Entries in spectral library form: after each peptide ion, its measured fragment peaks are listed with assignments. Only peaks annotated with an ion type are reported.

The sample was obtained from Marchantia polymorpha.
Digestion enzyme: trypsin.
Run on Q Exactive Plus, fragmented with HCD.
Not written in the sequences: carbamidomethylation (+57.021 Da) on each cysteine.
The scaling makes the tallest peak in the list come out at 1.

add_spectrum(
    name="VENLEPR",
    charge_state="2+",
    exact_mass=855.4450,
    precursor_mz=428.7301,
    peaks=[(102.055, 0.10, "immonium E"), (175.119, 0.08, "y1"), (201.123, 0.75, "a2"), (229.118, 0.35, "b2"), (255.145, 0.10, "y2-NH3"), (272.171, 0.67, "y2"), (343.160, 0.06, "b3"), (401.213, 0.13, "y3"), (514.296, 0.16, "y4"), (611.315, 0.12, "y5-NH3"), (628.340, 1.00, "y5"), (739.373, 0.06, "y6-H2O"), (740.358, 0.09, "y6-NH3"), (757.380, 0.41, "y6")]
)
P(correct): 99%

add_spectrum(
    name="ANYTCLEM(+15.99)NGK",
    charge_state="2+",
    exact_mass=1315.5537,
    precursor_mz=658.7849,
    peaks=[(104.053, 0.08, "immonium M"), (129.102, 0.25, "y1-H2O"), (130.086, 0.09, "y1-NH3"), (133.044, 0.09, "immonium C(cam)"), (136.075, 0.56, "immonium Y"), (147.112, 0.30, "y1"), (169.060, 0.23, "b2-NH3"), (186.087, 1.00, "b2"), (204.134, 0.12, "y2"), (237.123, 0.14, "int YT-CO"), (265.118, 0.12, "int YT"), (318.177, 0.15, "y3"), (349.147, 0.16, "b3"), (434.187, 0.17, "y7++"), (465.210, 0.14, "y4"), (594.253, 0.19, "y5"), (707.338, 0.38, "y6"), (803.367, 0.14, "y7-CH4SO"), (867.362, 0.52, "y7"), (968.412, 0.48, "y8"), (1131.472, 0.18, "y9")]
)
P(correct): 99%

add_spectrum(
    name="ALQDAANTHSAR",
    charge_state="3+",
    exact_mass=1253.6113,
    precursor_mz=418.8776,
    peaks=[(101.071, 0.27, "immonium Q"), (110.072, 0.12, "immonium H"), (157.134, 1.00, "a2"), (158.092, 0.16, "y1-NH3"), (159.077, 0.11, "int SA"), (175.119, 0.62, "y1"), (185.128, 0.24, "b2"), (187.071, 0.14, "int DA"), (244.093, 0.12, "int QD"), (246.157, 0.07, "y2"), (286.153, 0.06, "y5++"), (333.188, 0.25, "y3"), (343.171, 0.15, "y6++"), (378.691, 0.25, "y7++"), (414.210, 0.22, "y8++"), (462.720, 0.05, "y9-H2O++"), (463.218, 0.06, "y9-H2O++ 13C"), (470.246, 0.21, "y4"), (471.722, 0.24, "y9++"), (526.747, 0.33, "y10-H2O++"), (527.240, 0.55, "y10-NH3++"), (535.753, 0.08, "y10++"), (571.297, 0.19, "y5"), (685.339, 0.26, "y6"), (756.373, 0.17, "y7"), (827.413, 0.14, "y8"), (942.441, 0.09, "y9")]
)
P(correct): 99%

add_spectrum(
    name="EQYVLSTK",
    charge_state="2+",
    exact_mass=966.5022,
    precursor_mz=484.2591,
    peaks=[(101.071, 0.07, "immonium Q"), (102.055, 0.27, "a1"), (129.102, 0.33, "y1-H2O"), (130.086, 0.17, "y1-NH3"), (136.076, 0.96, "immonium Y"), (147.113, 0.44, "y1"), (173.128, 0.64, "int LS-CO"), (185.164, 0.04, "int VL-CO"), (201.123, 0.23, "int LS"), (213.159, 0.05, "int VL"), (230.151, 0.07, "y2-H2O"), (235.144, 0.24, "int YV-CO"), (240.098, 0.60, "b2-H2O"), (241.080, 0.07, "b2-NH3"), (248.160, 0.32, "y2"), (258.108, 0.16, "b2"), (263.139, 0.17, "int YV"), (317.181, 0.05, "y3-H2O"), (335.192, 0.79, "y3"), (376.221, 0.05, "int YVL"), (403.160, 0.43, "b3-H2O"), (410.735, 0.08, "y7-H2O++"), (430.266, 0.11, "y4-H2O"), (448.276, 1.00, "y4"), (502.229, 0.06, "b4-H2O"), (547.345, 0.44, "y5"), (710.407, 0.74, "y6"), (821.442, 0.06, "y7-NH3")]
)
P(correct): 99%

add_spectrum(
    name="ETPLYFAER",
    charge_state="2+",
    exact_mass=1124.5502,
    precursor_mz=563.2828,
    peaks=[(102.055, 0.06, "a1"), (120.081, 0.02, "immonium F"), (136.076, 0.08, "immonium Y"), (158.092, 0.02, "y1-NH3"), (173.092, 0.03, "int AE-CO"), (175.119, 0.15, "y1"), (183.149, 0.56, "int PL-CO"), (201.086, 0.07, "int AE"), (203.102, 0.18, "a2"), (211.143, 0.35, "int PL"), (213.087, 0.13, "b2-H2O"), (231.097, 0.10, "b2"), (287.134, 0.02, "y2-NH3"), (304.161, 0.03, "y2"), (310.138, 0.14, "b3-H2O"), (343.166, 0.02, "y5++"), (358.171, 0.02, "y3-NH3"), (374.205, 0.06, "int PLY"), (375.198, 0.18, "y3"), (423.223, 0.07, "b4-H2O"), (448.236, 0.60, "y7++"), (498.759, 0.02, "y8++"), (522.266, 0.47, "y4"), (668.302, 0.02, "y5-NH3"), (685.328, 1.00, "y5"), (798.414, 0.35, "y6"), (877.461, 0.02, "y7-H2O"), (895.465, 0.62, "y7")]
)
P(correct): 99%

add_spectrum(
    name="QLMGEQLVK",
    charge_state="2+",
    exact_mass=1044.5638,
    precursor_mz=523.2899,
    peaks=[(101.071, 0.14, "a1"), (104.053, 0.74, "immonium M"), (129.102, 0.22, "y1-H2O"), (130.086, 0.27, "y1-NH3"), (147.112, 0.52, "y1"), (187.071, 0.09, "int GE"), (214.154, 0.53, "a2"), (224.139, 0.26, "b2-H2O"), (225.123, 0.08, "b2-NH3"), (242.149, 0.18, "b2"), (246.181, 0.19, "y2"), (258.107, 0.03, "int EQ"), (315.129, 0.15, "int GEQ"), (318.111, 0.06, "int MGE"), (355.179, 0.04, "b3-H2O"), (356.163, 0.16, "b3-NH3"), (359.264, 0.12, "y3"), (373.187, 0.04, "b3"), (402.717, 0.13, "y7++"), (413.183, 0.05, "b4-NH3"), (428.214, 0.13, "int GEQL"), (446.170, 0.06, "int MGEQ"), (470.298, 0.03, "y4-NH3"), (487.322, 0.11, "y4"), (514.283, 1.00, "precursor-H2O++"), (541.243, 0.09, "b5-H2O"), (542.226, 0.06, "b5-NH3"), (559.252, 0.10, "b5"), (616.365, 0.10, "y5"), (655.376, 0.04, "y6-H2O"), (669.301, 0.26, "b6-H2O"), (670.288, 0.05, "b6-NH3"), (673.386, 0.96, "y6"), (782.385, 0.26, "b7-H2O"), (804.426, 0.83, "y7"), (881.454, 0.10, "b8-H2O"), (917.506, 0.09, "y8")]
)
P(correct): 99%